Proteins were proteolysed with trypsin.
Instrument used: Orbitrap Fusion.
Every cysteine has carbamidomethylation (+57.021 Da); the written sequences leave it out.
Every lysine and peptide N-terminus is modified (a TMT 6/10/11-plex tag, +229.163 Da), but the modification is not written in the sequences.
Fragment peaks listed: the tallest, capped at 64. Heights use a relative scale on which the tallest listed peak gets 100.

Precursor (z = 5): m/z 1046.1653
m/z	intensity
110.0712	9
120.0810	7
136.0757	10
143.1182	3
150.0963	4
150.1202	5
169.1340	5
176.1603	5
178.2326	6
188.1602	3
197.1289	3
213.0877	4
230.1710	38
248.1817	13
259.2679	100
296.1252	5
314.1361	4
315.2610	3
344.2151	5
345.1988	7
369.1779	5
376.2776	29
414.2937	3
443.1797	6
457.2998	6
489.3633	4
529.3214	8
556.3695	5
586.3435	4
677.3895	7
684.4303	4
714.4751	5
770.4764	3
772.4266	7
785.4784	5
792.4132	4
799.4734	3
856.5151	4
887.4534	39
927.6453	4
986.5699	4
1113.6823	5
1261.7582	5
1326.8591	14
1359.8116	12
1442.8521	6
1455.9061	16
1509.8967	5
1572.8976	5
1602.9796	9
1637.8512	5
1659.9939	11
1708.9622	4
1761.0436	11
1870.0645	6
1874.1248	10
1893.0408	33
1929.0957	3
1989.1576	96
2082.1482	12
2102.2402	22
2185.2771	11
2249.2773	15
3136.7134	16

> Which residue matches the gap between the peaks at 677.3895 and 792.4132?
A residue mass of 115.0269, that of aspartate (D), matches the observed gap of 115.0237.

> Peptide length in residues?
38 amino acid residues.

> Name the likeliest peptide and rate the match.
NIVQTAIKEFGTLDIM[Oxidation]INNAGLENPVPSHEM[Oxidation]PLKDWDK
ID confidence: 0.99

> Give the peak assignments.
| m/z | ion |
|---|---|
| 110.0712 | imm. H |
| 120.0810 | imm. F |
| 169.1340 | internal PV-CO |
| 197.1289 | internal PV |
| 230.1710 | intact tag |
| 344.2151 | b1 |
| 376.2776 | y1 |
| 457.2998 | b2 |
| 556.3695 | b3 |
| 677.3895 | y3 |
| 684.4303 | b4 |
| 785.4784 | b5 |
| 792.4132 | y4 |
| 856.5151 | b6 |
| 986.5699 | b14-NH3++ |
| 1326.8591 | b8 |
| 1359.8116 | y7 |
| 1442.8521 | y8-CH4SO |
| 1455.9061 | b9 |
| 1602.9796 | b10 |
| 1659.9939 | b11 |
| 1708.9622 | y10-CH4SO |
| 1761.0436 | b12 |
| 1874.1248 | b13 |
| 1893.0408 | y12-CH4SO |
| 1989.1576 | b14 |
| 2102.2402 | b15 |
| 2185.2771 | b16-CH4SO |
| 2249.2773 | b16 |

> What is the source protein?
Glucose 1-dehydrogenase (gdh, P12310), residues 74 to 111.

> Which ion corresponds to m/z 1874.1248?
m/z 1874.1248: b13, the first 13 residues (NIVQTAIKEFGTL), charge 1+.